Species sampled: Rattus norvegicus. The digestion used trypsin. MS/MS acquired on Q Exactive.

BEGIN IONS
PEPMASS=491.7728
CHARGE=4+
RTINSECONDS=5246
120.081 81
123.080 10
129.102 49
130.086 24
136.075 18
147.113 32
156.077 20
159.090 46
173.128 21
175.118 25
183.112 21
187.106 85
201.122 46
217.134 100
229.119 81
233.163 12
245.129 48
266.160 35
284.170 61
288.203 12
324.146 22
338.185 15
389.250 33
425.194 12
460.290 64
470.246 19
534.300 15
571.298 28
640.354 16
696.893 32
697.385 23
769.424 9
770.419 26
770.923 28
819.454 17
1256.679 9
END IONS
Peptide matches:
* IDVPFIGRPTPTVTWHK [0.99]
Chemical formula: C93H142N24O23
Matched intensity: 68%
Protein match: Titin (Ttn, A0A8I5ZUN3)
Protein positions: 22492-22508
Precursor neutral mass: 1963.062 Da
Interpreted peaks: y1 147.11, y2 284.17, y3 470.25, y4 571.30, y11++ 640.35, y12++ 696.89, y13++ 770.42, b2 229.12, b13++ 697.39, y1-H2O 129.10, y1-NH3 130.09, y2-H2O 266.16, a2 201.12, internal PF-CO 217.13, internal PF 245.13, internal WH 324.15, internal TWH 425.19, immonium F 120.08, immonium W 159.09, y13++ iso1 770.92